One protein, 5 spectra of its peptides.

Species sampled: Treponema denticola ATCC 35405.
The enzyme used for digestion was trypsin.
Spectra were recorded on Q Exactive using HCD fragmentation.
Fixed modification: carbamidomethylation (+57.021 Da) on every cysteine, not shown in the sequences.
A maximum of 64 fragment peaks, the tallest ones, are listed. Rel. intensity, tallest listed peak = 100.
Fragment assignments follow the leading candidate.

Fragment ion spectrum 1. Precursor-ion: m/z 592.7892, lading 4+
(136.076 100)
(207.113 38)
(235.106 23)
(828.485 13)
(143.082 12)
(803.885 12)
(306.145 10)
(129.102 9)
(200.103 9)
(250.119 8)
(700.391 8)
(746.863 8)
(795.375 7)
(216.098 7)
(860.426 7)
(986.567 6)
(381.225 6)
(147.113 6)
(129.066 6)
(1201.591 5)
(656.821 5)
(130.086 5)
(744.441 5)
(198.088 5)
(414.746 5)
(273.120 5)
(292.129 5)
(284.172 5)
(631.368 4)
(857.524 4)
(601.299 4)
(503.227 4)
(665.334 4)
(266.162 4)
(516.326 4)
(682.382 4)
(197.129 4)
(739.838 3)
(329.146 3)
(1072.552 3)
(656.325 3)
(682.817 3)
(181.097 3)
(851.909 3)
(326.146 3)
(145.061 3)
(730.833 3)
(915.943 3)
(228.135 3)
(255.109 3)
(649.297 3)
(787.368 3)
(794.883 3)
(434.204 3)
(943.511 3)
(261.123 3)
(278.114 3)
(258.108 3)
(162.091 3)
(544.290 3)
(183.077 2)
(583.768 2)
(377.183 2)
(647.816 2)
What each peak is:
- 136.076: imm. Y
- 207.113: a2
- 235.106: b2
- 828.485: y6
- 143.082: internal AA
- 803.885: y12²⁺
- 306.145: b3
- 129.102: y1-H2O
- 200.103: internal AAG
- 250.119: internal NY-CO
- 700.391: y5
- 746.863: y11²⁺
- 795.375: y12-NH3²⁺
- 216.098: internal SQ
- 860.426: y13²⁺
- 381.225: y3
- 147.113: y1
- 129.066: internal AG
- 1201.591: y9
- 656.821: y10-NH3²⁺
- 130.086: y1-NH3
- 198.088: internal SQ-H2O
- 414.746: y6²⁺
- 273.120: internal GSQ
- 292.129: internal YQ
- 284.172: y2
- 601.299: y9²⁺
- 503.227: b6-H2O
- 665.334: y10²⁺
- 266.162: y2-H2O
- 1072.552: y8
- 656.325: y10-H2O²⁺
- 851.909: y13-NH3²⁺
- 145.061: internal GS
- 915.943: y14-NH3²⁺
- 228.135: internal IN
- 255.109: internal GSQ-H2O
- 649.297: b7
- 794.883: y12-H2O²⁺
- 434.204: b5
- 943.511: y7
- 261.123: internal YP
- 278.114: internal NY
- 258.108: internal QE
- 544.290: y4
- 377.183: b4
Putative peptide: YAAAGSQINYQEEDKRYPHK
Estimated probability: 99%

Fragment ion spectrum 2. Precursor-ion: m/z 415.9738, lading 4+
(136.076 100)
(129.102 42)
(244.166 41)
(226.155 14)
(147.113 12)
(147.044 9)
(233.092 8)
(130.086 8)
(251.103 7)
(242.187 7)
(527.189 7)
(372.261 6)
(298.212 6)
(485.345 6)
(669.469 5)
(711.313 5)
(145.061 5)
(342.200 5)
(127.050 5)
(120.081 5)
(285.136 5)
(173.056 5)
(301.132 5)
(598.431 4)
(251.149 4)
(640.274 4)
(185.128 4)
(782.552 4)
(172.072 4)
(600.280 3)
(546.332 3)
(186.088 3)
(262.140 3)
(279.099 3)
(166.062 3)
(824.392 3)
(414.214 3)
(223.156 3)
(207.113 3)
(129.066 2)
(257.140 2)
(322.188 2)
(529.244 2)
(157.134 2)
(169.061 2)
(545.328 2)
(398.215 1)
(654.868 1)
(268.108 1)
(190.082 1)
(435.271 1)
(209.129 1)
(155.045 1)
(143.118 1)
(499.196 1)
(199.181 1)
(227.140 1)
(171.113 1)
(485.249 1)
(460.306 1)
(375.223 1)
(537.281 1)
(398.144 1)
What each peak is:
- 136.076: imm. Y
- 129.102: y1-H2O
- 244.166: y2
- 226.155: y2-H2O
- 147.113: y1
- 130.086: y1-NH3
- 251.103: a2
- 242.187: internal LK
- 372.261: y3
- 298.212: internal LAI
- 485.345: y4
- 669.469: y6
- 145.061: internal DG-CO
- 173.056: internal DG
- 301.132: internal YH
- 598.431: y5
- 251.149: internal HL
- 185.128: internal LA
- 782.552: y7
- 186.088: internal GQ
- 279.099: b2
- 414.214: internal YHL
- 223.156: internal HL-CO
- 322.188: internal HLA
- 529.244: internal DYHL
- 157.134: internal LA-CO
- 654.868: y11-NH3²⁺
- 435.271: internal HLAI
- 227.140: y2-NH3
- 485.249: internal YHLA
- 460.306: y8²⁺
Putative peptide: YDGQDYHLAILKPK
Estimated probability: 99%

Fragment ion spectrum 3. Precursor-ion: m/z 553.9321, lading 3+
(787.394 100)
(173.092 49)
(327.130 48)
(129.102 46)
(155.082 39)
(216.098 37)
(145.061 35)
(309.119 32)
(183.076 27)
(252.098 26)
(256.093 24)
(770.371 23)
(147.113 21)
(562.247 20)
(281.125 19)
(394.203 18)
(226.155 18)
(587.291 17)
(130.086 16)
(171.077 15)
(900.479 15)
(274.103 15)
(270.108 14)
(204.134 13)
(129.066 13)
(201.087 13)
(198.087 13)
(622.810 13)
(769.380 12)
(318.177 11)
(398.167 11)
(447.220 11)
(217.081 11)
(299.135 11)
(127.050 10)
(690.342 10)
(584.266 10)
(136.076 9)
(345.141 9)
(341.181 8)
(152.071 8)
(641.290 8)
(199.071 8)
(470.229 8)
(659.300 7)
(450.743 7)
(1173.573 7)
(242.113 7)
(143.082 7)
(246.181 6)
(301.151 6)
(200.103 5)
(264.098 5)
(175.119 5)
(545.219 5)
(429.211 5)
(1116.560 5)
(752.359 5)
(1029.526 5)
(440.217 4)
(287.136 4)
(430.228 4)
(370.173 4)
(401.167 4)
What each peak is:
- 787.394: y7
- 173.092: a2
- 327.130: b4-H2O
- 129.102: y1-H2O
- 216.098: internal ASG
- 145.061: internal SG
- 183.076: b2-H2O
- 256.093: internal GSE-H2O
- 770.371: y7-NH3
- 147.113: y1
- 562.247: y5
- 394.203: y7²⁺
- 226.155: internal PK
- 587.291: y11²⁺
- 130.086: y1-NH3
- 900.479: y8
- 274.103: internal GSE
- 270.108: b3-H2O
- 204.134: y2
- 129.066: internal GA
- 201.087: b2
- 198.087: internal ASG-H2O
- 622.810: y12²⁺
- 769.380: y7-H2O
- 318.177: y3
- 398.167: b5-H2O
- 447.220: y4
- 217.081: internal SE
- 127.050: internal SG-H2O
- 690.342: y6
- 584.266: internal PKDEN
- 345.141: b4
- 341.181: internal PKD
- 641.290: internal PKDENG
- 199.071: internal SE-H2O
- 450.743: y8²⁺
- 1173.573: y11
- 143.082: internal AA
- 301.151: y3-NH3
- 200.103: internal GAA
- 545.219: y5-NH3
- 429.211: y4-H2O
- 1116.560: y10
- 1029.526: y9
- 287.136: internal ASGA
Putative peptide: EASGAAGSELPKDENGK
Estimated probability: 99%

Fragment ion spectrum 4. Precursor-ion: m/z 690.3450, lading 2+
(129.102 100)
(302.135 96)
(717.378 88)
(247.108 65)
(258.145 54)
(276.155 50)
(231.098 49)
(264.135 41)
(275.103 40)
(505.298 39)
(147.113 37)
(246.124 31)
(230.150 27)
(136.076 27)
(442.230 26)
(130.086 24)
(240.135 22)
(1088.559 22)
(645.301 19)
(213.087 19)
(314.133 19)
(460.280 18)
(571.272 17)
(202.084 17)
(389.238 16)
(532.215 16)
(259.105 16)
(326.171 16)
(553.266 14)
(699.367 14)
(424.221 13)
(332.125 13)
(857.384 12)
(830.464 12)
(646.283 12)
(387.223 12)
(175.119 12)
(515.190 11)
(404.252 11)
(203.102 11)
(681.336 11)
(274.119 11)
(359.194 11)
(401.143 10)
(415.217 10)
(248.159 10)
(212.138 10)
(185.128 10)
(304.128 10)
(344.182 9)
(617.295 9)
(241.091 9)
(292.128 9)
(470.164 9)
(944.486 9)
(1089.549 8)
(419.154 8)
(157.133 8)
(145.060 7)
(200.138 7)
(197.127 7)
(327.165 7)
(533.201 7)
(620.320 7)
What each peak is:
- 129.102: y1-H2O
- 717.378: y6
- 258.145: y2-H2O
- 276.155: y2
- 264.135: a2
- 275.103: b2-NH3
- 505.298: y4
- 147.113: y1
- 230.150: internal TK
- 136.076: imm. Y
- 442.230: internal PDTK
- 130.086: y1-NH3
- 1088.559: y10
- 645.301: b6-H2O
- 213.087: internal PD
- 314.133: internal PDT
- 571.272: internal PDTKE
- 202.084: internal SN
- 532.215: b5-H2O
- 259.105: internal GSN
- 326.171: internal LPD
- 699.367: y6-H2O
- 332.125: b3-NH3
- 857.384: b8-H2O
- 830.464: y7
- 646.283: b6-NH3
- 387.223: y3-NH3
- 404.252: y3
- 681.336: p-H2O²⁺
- 274.119: b2-H2O
- 359.194: y6²⁺
- 212.138: internal TK-H2O
- 617.295: b11²⁺
- 241.091: internal GSN-H2O
- 292.128: b2
- 419.154: b4-NH3
- 145.060: internal GS
- 533.201: b5-NH3
- 620.320: y5
Putative peptide: QYGSNLPDTKEK
Estimated probability: 99%

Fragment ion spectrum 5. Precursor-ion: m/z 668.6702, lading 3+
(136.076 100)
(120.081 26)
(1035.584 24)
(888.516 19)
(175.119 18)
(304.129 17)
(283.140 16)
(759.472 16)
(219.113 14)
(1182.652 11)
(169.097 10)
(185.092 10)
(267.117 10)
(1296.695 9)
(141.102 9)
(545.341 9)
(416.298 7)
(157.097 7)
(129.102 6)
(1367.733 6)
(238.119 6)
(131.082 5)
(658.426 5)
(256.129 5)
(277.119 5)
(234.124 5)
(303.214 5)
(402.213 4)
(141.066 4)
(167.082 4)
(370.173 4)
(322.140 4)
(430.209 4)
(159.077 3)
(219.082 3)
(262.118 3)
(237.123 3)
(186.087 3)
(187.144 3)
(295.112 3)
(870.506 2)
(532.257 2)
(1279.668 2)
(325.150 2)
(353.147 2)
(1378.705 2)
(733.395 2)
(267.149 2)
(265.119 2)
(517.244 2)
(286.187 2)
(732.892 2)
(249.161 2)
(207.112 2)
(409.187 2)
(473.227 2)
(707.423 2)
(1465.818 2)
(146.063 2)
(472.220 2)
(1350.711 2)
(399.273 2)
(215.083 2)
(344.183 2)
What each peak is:
- 136.076: imm. Y
- 120.081: imm. F
- 1035.584: y8
- 888.516: y7
- 175.119: y1
- 304.129: b3-H2O
- 283.140: internal PAN
- 759.472: y6
- 1182.652: y9
- 169.097: internal PA
- 185.092: internal SP
- 267.117: internal YM-CO
- 1296.695: y10
- 141.102: internal PA-CO
- 545.341: y4
- 416.298: y3
- 157.097: internal SP-CO
- 1367.733: y11
- 238.119: internal SPA-H2O
- 131.082: a2
- 658.426: y5
- 256.129: internal SPA
- 277.119: internal FE
- 234.124: internal NF-CO
- 303.214: y2
- 141.066: b2-H2O
- 167.082: internal SP-H2O
- 370.173: internal SPAN
- 322.140: b3
- 430.209: internal PANF
- 159.077: b2
- 219.082: internal MS
- 262.118: internal NF
- 237.123: internal TY-CO
- 186.087: internal AN
- 295.112: internal YM
- 870.506: y7-H2O
- 1279.668: y10-NH3
- 733.395: y12²⁺ 13C
- 265.119: internal TY
- 286.187: y2-NH3
- 732.892: y12²⁺
- 409.187: internal NFF
- 473.227: internal ETIE
- 1350.711: y11-NH3
- 399.273: y3-NH3
- 344.183: internal ETI
Putative peptide: GTYMSPANFFETIEIKR
Estimated probability: 99%

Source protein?
VWFA domain-containing protein (TDE_2694, Q73J82).

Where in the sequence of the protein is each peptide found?
QYGSNLPDTKEK (117-128), EASGAAGSELPKDENGK (328-344), YAAAGSQINYQEEDKRYPHK (510-529), GTYMSPANFFETIEIKR (601-617), YDGQDYHLAILKPK (674-687).

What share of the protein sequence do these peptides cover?
The peptides cover 80 of the 740 residues, i.e. 11%.